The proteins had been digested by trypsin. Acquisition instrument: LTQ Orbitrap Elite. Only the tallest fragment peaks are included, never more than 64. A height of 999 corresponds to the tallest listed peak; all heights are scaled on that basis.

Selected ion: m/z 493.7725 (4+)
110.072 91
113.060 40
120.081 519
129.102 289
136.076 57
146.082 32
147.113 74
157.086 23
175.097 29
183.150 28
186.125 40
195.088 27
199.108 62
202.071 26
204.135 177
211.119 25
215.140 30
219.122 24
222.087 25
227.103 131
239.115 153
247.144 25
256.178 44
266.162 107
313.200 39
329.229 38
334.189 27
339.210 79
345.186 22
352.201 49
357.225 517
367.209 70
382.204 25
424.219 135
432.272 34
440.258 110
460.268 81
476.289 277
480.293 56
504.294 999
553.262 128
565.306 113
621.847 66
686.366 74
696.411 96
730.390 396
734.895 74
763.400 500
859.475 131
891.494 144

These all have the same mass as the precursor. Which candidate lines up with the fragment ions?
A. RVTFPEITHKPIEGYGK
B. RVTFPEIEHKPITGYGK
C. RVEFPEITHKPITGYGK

A (RVTFPEITHKPIEGYGK). Matches among the b and y ions: 15 for A, 12 for B and 5 for C.

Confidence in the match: 99%
Peak identities: 110.07 H immonium; 120.08 F immonium; 129.10 y1-H2O; 136.08 Y immonium; 147.11 y1; 186.13 y2-H2O; 199.11 int. PE-CO; 204.14 y2; 211.12 int. TH-CO; 215.14 int. IT; 227.10 int. PE; 239.12 int. TH; 256.18 b2; 266.16 int. HK; 329.23 a3; 334.19 int. ITH-H2O; 352.20 int. ITH; 357.23 b3; 367.21 int. THK; 382.20 y7++; 424.22 y4; 480.29 int. ITHK; 504.29 b4; 553.26 y5; 565.31 y10++; 621.85 y11++; 686.37 y12++; 730.39 b6; 734.90 y13++; 763.40 y7; 891.49 y8